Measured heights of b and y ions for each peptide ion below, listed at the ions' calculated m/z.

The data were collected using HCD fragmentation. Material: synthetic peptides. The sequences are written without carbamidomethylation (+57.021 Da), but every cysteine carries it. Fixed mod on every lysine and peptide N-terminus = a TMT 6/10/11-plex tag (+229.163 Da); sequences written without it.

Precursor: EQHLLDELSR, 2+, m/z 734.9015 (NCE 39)
(175.119, 53) y(1);
(262.151, 8) y(2);
(359.213, 50) b(1);
(375.235, 31) y(3);
(425.753, 6) b(5)(2+);
(483.266, 55) b(6)(2+);
(487.271, 48) b(2);
(504.278, 100) y(4);
(547.788, 33) b(7)(2+);
(619.305, 11) y(5);
(624.330, 66) b(3);
(732.389, 25) y(6);
(737.414, 27) b(4);
(845.473, 23) y(7);
(850.498, 12) b(5);
(965.525, 39) b(6);
(982.532, 22) y(8);
(1094.568, 14) b(7);
(1110.590, 17) y(9);
(1294.684, 11) b(9)

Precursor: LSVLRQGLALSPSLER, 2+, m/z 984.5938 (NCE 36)
(175.119, 100) y(1);
(343.254, 49) b(1);
(430.286, 17) b(2);
(529.355, 13) b(3);
(601.330, 18) y(5);
(640.916, 9) b(10)(2+);
(642.439, 10) b(4);
(684.432, 22) b(11)(2+);
(688.362, 11) y(6);
(720.420, 10) y(13)(2+);
(776.475, 17) b(13)(2+);
(798.540, 19) b(5);
(801.446, 11) y(7);
(813.470, 10) y(15)(2+);
(833.017, 11) b(14)(2+);
(872.484, 12) y(8);
(897.538, 32) b(15)(2+);
(926.598, 5) b(6);
(1042.589, 17) y(10);
(1167.741, 5) b(9);
(1170.648, 25) y(11);
(1280.825, 14) b(10);
(1367.857, 17) b(11);
(1794.069, 26) b(15)

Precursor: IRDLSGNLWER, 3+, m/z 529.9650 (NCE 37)
(175.119, 100) y(1);
(245.624, 1) y(3)(2+);
(250.181, 10) b(2)(2+);
(302.166, 2) y(4)(2+);
(304.162, 16) y(2);
(307.695, 59) b(3)(2+);
(343.254, 9) b(1);
(364.237, 3) b(4)(2+);
(407.753, 5) b(5)(2+);
(436.264, 7) b(6)(2+);
(490.241, 37) y(3);
(493.285, 70) b(7)(2+);
(549.827, 62) b(8)(2+);
(603.325, 18) y(4);
(614.382, 5) b(3);
(623.320, 3) y(10)(2+);
(642.867, 23) b(9)(2+);
(707.388, 45) b(10)(2+);
(717.368, 46) y(5);
(774.389, 30) y(6);
(861.421, 30) y(7);
(974.505, 25) y(8);
(985.563, 21) b(7);
(1089.532, 9) y(9);
(1098.647, 15) b(8)

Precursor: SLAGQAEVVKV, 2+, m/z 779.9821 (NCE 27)
(317.202, 21) b(1);
(430.286, 32) b(2);
(475.344, 38) y(2);
(501.323, 40) b(3);
(574.413, 22) y(3);
(621.885, 19) y(10)(2+);
(673.481, 16) y(4);
(686.403, 22) b(5);
(721.443, 100) b(10)(2+);
(757.441, 21) b(6);
(802.524, 22) y(5);
(873.561, 16) y(6);
(886.483, 33) b(7);
(985.552, 23) b(8);
(1058.641, 23) y(8);
(1084.620, 27) b(9);
(1129.678, 22) y(9);
(1242.762, 14) y(10)

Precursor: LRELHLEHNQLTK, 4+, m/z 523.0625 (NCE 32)
(376.276, 32) y(1);
(419.914, 16) b(8)(3+);
(439.774, 7) b(5)(2+);
(457.928, 57) b(9)(3+);
(477.323, 100) y(2);
(485.288, 5) y(6)(2+);
(496.316, 9) b(6)(2+);
(500.614, 73) b(10)(3+);
(538.309, 9) b(11)(3+);
(560.837, 39) b(7)(2+);
(590.407, 48) y(3);
(629.367, 43) b(8)(2+);
(686.388, 32) b(9)(2+);
(718.466, 11) y(4);
(750.418, 9) b(10)(2+);
(832.509, 2) y(5);
(1120.668, 7) b(7)